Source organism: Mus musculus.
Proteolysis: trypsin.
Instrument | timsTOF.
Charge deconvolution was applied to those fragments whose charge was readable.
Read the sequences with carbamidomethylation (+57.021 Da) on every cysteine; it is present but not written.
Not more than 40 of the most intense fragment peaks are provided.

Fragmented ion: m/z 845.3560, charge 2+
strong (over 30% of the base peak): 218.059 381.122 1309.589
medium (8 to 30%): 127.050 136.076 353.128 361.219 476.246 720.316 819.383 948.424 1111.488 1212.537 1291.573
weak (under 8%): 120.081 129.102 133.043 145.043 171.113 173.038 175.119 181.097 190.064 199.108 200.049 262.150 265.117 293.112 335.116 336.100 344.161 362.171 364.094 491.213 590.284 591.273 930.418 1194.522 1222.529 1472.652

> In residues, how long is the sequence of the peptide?
Length: 14 residues.

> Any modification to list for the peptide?
No, nothing to report.

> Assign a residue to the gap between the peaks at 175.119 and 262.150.
The residue mass of serine (S) is 87.032, which matches the gap of 87.031.

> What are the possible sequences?
1. CGYPTYEVEDDVSR	99%

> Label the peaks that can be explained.
y11+ 1309.59
b2+ 218.06
b3+ 381.12
immonium Y 136.08
y9+ 1111.49
y8+ 948.42
y7+ 819.38
a3+ 353.13
y10+ 1212.54
y6+ 720.32
y11-H2O+ 1291.57
y3+ 361.22
y4+ 476.25
int. PT 199.11
a2+ 190.06
y5+ 591.27
int. PT-CO 171.11
int. PTYE 491.21
y12+ 1472.65
int. PT-H2O 181.10
a1+ 133.04
int. YPT-H2O 344.16
y1+ 175.12
y2+ 262.15
y8-H2O+ 930.42
int. YPT 362.17
int. YE 293.11
int. PTYEV 590.28
int. TY 265.12
b2-H2O+ 200.05
y10-H2O+ 1194.52

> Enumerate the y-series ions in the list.
y1, y2, y3, y4, y5, y6, y7, y8, y9, y10, y11 and y12.

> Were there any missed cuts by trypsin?
It has none.

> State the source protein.
Chymotrypsin-like elastase family member 2A (Cela2a, P05208), residues 17 to 30.

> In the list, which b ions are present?
b2 and b3.